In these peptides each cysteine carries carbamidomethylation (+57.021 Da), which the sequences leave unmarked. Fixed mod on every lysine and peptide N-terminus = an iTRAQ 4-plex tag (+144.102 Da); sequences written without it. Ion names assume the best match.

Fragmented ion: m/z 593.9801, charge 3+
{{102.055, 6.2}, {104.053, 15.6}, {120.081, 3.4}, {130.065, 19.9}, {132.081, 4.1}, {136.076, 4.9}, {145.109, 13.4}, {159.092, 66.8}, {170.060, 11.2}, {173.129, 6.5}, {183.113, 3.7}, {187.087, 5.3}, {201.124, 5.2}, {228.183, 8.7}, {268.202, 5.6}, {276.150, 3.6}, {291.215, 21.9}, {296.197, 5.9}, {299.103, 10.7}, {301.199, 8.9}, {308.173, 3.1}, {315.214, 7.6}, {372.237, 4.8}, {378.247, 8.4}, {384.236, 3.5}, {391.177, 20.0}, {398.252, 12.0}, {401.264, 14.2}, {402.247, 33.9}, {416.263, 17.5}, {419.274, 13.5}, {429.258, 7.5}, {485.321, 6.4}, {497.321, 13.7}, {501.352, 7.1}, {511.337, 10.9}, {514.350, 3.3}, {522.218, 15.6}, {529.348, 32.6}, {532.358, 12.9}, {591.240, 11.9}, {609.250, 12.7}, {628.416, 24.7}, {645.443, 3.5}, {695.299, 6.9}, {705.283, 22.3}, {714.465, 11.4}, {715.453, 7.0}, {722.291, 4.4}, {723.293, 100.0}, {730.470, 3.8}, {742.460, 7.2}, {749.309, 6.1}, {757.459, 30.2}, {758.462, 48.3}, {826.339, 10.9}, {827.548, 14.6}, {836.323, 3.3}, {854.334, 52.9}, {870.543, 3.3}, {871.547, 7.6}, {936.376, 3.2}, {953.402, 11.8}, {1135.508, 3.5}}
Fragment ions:
291.215	y1 +K
419.274	y2 +Q
532.358	y3 +I
645.443	y4 +L
714.465	y5 +S(-18.01)
827.548	y6 +L
276.150	b1 +M
391.177	b2 +D
522.218	b3 +M
609.250	b4 +S
723.293	b5 +N
854.334	b6 +M
953.402	b7 +V
1135.508	b9 +LS(-18.01)
401.264	y2-H2O
402.247	y2-NH3
514.350	y3-H2O
628.416	y4-NH3
591.240	b4-H2O
705.283	b5-H2O
836.323	b6-H2O
936.376	b7-NH3
695.299	a5
826.339	a6
183.113	LS(-18.01) internal
296.197	LS(-18.01)L internal
104.053	imm(M)
145.109	whole tag
Sequence: MDMSNMVLS(-18.01)LIQK
Assignment confidence: 90%
PTMs: dehydration on S9; Molecular formula: C71[13C]6H134N18[15N]2O21S3; Matched intensity: 53%; Backbone bonds with an ion: 12 of 12; Neutral mass: 1778.918 Da

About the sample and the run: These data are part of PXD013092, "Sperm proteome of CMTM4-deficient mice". Species of origin: Mus musculus. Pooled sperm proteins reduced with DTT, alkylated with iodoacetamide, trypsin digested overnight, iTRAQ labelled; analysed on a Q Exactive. The sample: material: sperm; itraq mix: Cmtm4 knockout and wild type. Protease for the digest: trypsin. The peptides were measured on Q Exactive.